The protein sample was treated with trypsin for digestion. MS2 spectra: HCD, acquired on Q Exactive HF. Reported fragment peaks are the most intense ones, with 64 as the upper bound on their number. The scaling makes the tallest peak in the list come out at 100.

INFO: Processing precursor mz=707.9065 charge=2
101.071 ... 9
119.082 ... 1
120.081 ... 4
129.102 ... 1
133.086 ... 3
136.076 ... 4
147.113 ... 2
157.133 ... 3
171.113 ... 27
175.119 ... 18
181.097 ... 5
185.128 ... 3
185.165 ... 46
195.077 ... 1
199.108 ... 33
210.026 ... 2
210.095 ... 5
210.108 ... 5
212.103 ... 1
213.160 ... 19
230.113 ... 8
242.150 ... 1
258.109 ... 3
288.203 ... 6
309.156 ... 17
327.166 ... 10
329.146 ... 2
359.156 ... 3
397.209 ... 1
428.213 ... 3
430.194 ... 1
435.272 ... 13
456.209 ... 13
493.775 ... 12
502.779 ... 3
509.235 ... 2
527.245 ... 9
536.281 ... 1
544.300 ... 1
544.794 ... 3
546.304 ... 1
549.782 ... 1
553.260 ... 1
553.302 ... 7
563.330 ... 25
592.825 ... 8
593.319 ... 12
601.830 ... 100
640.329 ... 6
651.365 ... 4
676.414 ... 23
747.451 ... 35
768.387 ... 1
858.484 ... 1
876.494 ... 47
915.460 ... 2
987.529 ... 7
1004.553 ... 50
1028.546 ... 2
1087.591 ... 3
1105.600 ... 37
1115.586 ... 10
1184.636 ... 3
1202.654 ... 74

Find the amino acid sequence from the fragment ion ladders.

The precursor at m/z 707.9065, charge 2+, has a neutral mass of 1413.798 Da.

y ladder, read from the C-terminal end, beginning with water plus a proton (19.018):
y1 175.119: +156.101 = R
y2 288.203: +113.084 = L/I
y3 435.272: +147.069 = F
y4 563.330: +128.058 = Q
y5 676.414: +113.084 = L/I
y6 747.451: +71.037 = A
y7 876.494: +129.043 = E
y8 1004.553: +128.059 = Q
y9 1105.600: +101.047 = T
y10 1202.654: +97.054 = P
Whole peptide (MH+) minus the last y ion: 212.15 = maybe L/I + V; order not shown

Together the steps give [212.15]PTQEALQFLR, with each open stretch written as its mass. L is written for L/I.

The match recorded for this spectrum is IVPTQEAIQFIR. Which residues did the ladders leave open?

212.15 = IV (calculated 212.152)
Whole peptide: calculated 1413.798 Da, measured 1413.798.

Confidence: almost certain, 99%
Explained peaks: y10^2+ (601.830), y10 (1202.654), y8 (1004.553), y7 (876.494), a2 (185.165), y9 (1105.600), y6 (747.451), int PT (199.108), int PT-CO (171.113), y4 (563.330), y5 (676.414), b2 (213.160), y1 (175.119), int PTQ-H2O (309.156), int PTQE (456.209), y3 (435.272), y8-H2O^2+ (493.775), y10-NH3^2+ (593.319), int PTQ (327.166), immonium Q (101.071), int PTQEA (527.245), int TQ (230.113), y10-H2O^2+ (592.825), y9^2+ (553.302), y8-NH3 (987.529), int PTQEAI (640.329), y2 (288.203), int PT-H2O (181.097), y11^2+ (651.365), immonium F (120.081), y8^2+ (502.779), int TQE (359.156), y9-H2O (1087.591), int AI-CO (157.133), int QE (258.109), y9-NH3^2+ (544.794), y10-H2O (1184.636), int AI (185.128), int QEA (329.146), y9-H2O^2+ (544.300), y4-NH3 (546.304), y7-H2O (858.484), int IQ (242.150), int TQ-H2O (212.103), int TQEA (430.194)